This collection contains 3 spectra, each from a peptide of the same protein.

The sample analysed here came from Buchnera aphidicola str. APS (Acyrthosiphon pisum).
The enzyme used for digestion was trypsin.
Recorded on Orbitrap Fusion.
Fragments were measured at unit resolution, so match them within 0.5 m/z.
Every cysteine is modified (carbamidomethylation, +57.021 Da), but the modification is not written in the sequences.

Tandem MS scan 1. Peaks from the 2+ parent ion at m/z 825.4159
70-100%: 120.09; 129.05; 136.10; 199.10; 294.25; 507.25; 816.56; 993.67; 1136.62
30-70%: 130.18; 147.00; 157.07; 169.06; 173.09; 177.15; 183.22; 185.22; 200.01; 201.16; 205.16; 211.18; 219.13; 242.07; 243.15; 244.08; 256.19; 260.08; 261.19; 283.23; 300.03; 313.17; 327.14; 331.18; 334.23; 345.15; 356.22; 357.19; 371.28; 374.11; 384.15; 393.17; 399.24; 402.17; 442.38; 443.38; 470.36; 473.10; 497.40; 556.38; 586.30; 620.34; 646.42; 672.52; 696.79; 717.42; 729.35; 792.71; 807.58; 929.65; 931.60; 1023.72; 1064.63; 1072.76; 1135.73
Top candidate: GSDAALAALEMINVM(+15.99)K [99%]
Fragment ions:
- 147.00: y1
- 242.07: b3-H2O
- 260.08: b3
- 294.25: y2
- 313.17: b4-H2O
- 331.18: b4
- 384.15: b5-H2O
- 393.17: y3
- 402.17: b5
- 497.40: y8++ or b6-H2O
- 507.25: y4
- 586.30: b7
- 620.34: y5
- 816.56: precursor-H2O++
- 993.67: y8
- 1064.63: y9
- 1135.73: y10

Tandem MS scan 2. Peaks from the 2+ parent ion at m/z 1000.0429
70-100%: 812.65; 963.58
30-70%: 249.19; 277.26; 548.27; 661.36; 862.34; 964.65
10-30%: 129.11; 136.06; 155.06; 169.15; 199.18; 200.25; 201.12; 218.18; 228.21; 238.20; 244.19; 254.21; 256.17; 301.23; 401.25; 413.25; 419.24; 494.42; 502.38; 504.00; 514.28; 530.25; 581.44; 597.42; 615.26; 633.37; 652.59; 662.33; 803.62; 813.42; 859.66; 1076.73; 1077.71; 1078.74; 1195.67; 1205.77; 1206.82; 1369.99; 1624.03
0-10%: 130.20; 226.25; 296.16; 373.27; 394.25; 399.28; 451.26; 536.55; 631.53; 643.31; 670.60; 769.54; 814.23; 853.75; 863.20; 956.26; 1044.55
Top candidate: IYVPGTYEIPTIASYIAK [99%]
Fragment ions:
- 129.11: y1-H2O
- 136.06: Y immonium
- 218.18: y2
- 249.19: a2
- 277.26: b2
- 494.42: y4
- 502.38: a5
- 530.25: b5
- 581.44: y5
- 631.53: b6
- 652.59: y6
- 803.62: y15-H2O++
- 812.65: y15++
- 862.34: y16++
- 963.58: y9
- 964.65: y9 isotope
- 1076.73: y10
- 1077.71: y10 isotope
- 1205.77: y11
- 1206.82: y11 isotope
- 1624.03: y15

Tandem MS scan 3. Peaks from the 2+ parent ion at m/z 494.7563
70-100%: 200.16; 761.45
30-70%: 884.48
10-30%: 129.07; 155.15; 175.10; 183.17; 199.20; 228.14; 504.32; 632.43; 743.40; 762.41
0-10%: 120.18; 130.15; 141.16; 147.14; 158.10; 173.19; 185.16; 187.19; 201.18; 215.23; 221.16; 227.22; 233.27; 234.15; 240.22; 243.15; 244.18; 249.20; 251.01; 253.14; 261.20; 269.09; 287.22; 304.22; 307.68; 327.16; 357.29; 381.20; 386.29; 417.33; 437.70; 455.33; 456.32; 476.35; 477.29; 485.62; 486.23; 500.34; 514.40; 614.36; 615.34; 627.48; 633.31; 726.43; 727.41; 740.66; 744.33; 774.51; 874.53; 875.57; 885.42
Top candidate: NIEQSIER [99%]
Fragment ions:
- 158.10: y1-NH3
- 175.10: y1
- 200.16: a2
- 228.14: b2
- 287.22: y2-NH3
- 304.22: y2
- 357.29: b3
- 381.20: y6++
- 417.33: y3
- 504.32: y4
- 614.36: y5-H2O
- 615.34: y5-NH3
- 632.43: y5
- 633.31: y5 isotope
- 743.40: y6-H2O
- 761.45: y6
- 762.41: y6 isotope
- 874.53: y7
- 875.57: y7 isotope

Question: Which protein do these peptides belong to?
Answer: 6,7-dimethyl-8-ribityllumazine synthase (ribH, Q9ZNM0).

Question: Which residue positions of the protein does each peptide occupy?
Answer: IYVPGTYEIPTIASYIAK (52-69), NIEQSIER (121-128), GSDAALAALEMINVMK (137-152).

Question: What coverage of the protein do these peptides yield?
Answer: 26% coverage, from 42 of 160 residues.